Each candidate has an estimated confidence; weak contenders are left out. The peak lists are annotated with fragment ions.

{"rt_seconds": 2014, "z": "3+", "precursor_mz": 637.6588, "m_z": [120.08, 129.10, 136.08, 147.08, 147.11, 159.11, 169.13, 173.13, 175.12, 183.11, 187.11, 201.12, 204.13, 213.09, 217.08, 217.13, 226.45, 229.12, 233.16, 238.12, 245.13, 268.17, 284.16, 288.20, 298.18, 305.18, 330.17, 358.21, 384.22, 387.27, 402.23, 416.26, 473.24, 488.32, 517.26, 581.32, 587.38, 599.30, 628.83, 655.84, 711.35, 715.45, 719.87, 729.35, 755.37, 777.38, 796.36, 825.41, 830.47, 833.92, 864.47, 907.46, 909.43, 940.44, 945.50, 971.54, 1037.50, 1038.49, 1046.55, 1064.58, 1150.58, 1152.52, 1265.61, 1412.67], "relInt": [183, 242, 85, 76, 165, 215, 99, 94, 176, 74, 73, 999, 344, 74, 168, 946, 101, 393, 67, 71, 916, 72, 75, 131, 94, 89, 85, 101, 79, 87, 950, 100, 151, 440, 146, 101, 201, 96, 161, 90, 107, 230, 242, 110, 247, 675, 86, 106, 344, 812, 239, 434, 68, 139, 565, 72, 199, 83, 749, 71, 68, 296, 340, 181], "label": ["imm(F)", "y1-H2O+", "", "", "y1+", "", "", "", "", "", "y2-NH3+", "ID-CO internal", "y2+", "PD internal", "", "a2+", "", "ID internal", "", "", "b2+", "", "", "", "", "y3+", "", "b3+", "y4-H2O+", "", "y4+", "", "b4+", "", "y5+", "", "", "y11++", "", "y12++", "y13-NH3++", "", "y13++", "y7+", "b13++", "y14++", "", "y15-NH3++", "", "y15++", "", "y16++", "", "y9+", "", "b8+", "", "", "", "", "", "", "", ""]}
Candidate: PFIDQLTRPNPDDPTGK 99%
Modified residues: none
Monoisotopic mass: 1909.9534 Da
Error: +0.6 ppm
Intensity explained: 59%
Bonds covered: 13 of 16

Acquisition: The sample: organism: Mycobacterium smegmatis; material: cell lysate immunoprecipitate; treatment: anti-FLAG pull-down; time: 12 h growth. The proteins were cleaved with trypsin. The spectra come from orbitrap, and fragmentation was by HCD.